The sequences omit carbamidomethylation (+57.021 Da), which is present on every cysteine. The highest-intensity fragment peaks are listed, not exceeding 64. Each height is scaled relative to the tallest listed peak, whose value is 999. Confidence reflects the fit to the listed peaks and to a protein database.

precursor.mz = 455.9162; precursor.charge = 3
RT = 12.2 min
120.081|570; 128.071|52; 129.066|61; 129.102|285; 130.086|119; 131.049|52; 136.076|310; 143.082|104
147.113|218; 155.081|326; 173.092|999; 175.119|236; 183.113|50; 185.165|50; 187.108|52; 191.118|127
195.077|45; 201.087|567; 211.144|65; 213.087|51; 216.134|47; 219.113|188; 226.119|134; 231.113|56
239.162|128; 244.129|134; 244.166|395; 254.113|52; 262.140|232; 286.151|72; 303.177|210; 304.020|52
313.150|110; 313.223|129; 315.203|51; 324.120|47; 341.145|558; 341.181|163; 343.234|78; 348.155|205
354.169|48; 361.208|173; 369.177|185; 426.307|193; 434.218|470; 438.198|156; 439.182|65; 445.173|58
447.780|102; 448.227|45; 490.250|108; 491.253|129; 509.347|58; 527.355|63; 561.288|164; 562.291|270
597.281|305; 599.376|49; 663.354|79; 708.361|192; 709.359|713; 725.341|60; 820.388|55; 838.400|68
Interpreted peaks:
136.076: imm(Y)
175.119: y1
183.113: b2-NH3
286.151: y2-NH3
303.177: y2
313.223: b3
426.307: b4
434.218: y3
509.347: b5-H2O
527.355: b5
597.281: y4
725.341: y5
Leading candidate: KAILTNQYMQR (confidence 99%)
Calculated mass: 1364.7235 Da | Intensity explained: 19% | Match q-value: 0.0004 | Protein: Polyadenylate-binding protein 1-like (PABPC1L, Q4VXU2) | Protein's organism: Homo sapiens | Neutral mass: 1364.727 Da

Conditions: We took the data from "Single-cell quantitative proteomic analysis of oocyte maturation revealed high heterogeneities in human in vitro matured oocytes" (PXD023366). Sample from Homo sapiens. Sample details: material: oocyte (single cell); time: metaphase II; treatment: in vivo maturation. Protein cleavage by trypsin. Fragment spectra were generated by HCD and measured on Q Exactive HF.